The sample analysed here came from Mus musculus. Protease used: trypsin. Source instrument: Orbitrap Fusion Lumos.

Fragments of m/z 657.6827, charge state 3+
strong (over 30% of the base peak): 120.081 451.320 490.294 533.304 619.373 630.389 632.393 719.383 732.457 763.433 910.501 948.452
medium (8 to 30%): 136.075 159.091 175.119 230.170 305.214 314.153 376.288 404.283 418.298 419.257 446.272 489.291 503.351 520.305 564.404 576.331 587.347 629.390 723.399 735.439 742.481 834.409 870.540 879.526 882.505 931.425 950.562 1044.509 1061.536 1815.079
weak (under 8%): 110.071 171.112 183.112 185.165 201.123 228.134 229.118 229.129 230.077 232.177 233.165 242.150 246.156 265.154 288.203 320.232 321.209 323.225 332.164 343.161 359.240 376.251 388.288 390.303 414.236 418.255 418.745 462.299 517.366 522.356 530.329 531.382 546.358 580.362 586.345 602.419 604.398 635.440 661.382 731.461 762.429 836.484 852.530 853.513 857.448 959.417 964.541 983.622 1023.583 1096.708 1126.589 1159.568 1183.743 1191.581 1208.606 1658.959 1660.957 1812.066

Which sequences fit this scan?
(tmtpro)-VVEMFLNDWSSIAR
Confidence in the match: secure, 99%

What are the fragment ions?
120.081  Imm-F
159.091  Imm-W
175.119  y1
183.112  internal SI-H2O
201.123  internal SI
228.134  internal LN
229.118  internal VE
229.129  y2-NH3
230.077  internal ND
246.156  y2
305.214  whole tag
343.161  internal LND
359.240  y3
376.288  a1
404.283  b1
446.272  y4
503.351  b2
533.304  y5
604.398  a3
632.393  b3
719.383  y6
735.439  a4
763.433  b4
834.409  y7
882.505  a5
910.501  b5
931.425  y8-NH3
948.452  y8
1023.583  b6
1044.509  y9-NH3
1061.536  y9
1191.581  y10-NH3
1208.606  y10
Apparently also in the isolation window: (tmtpro)-AAEFLQMLEAIK(tmtpro) (3+), giving y1 451.320, y2 564.404, b3 576.331, y3 635.440, b4 723.399, b5 836.484, b6 964.541